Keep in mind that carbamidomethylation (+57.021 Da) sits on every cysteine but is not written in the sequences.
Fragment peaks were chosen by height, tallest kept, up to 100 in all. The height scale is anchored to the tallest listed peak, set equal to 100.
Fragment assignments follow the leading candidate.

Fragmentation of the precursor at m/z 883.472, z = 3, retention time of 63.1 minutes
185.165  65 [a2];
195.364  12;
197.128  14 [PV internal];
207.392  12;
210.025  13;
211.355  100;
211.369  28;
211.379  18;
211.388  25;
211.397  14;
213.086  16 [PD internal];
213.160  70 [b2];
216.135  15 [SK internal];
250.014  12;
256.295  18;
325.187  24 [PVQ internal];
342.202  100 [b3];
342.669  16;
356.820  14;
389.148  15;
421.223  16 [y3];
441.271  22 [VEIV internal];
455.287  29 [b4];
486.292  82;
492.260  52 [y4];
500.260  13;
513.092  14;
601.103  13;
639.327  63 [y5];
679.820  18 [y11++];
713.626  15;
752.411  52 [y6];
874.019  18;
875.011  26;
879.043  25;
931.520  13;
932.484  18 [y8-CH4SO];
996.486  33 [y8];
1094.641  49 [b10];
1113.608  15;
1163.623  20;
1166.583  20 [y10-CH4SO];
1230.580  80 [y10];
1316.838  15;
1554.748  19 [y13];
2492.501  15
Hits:
  IVEIVSKPDIPVQSFDELFAM[Oxidation]VR [0.99]
PTMs: oxidation on M21
Explained intensity: 57%
From protein: Ycf39 protein (ycf39, P74029)
Location: 197-219
Observed mass: 2647.394 Da
Stretches of unproven order: I1-V2, V5-I10, P11-V12, S14-F15, D16-E17, M21-R23

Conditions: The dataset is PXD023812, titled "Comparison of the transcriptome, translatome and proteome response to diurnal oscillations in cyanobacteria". Origin (species): Synechocystis sp. PCC 6803 substr. GT-I. Bead-beating lysis in 8 M urea/TEAB, DTT/CAA reduction-alkylation, Lys-C then trypsin digestion, C18 Sep-Pak cleanup; nanoLC on 50 cm C18 column, 90 min gradient, Q Exactive HF data-dependent Top 8 acquisition. Experimental condition: strain: PCC 6803 substrain GT-I; material: cells; medium: BG-11; setting: turbidostat photobioreactor, artificial day-night light regime, 7% CO2. Protein cleavage by trypsin. Instrument: Q Exactive HF; fragmentation: HCD.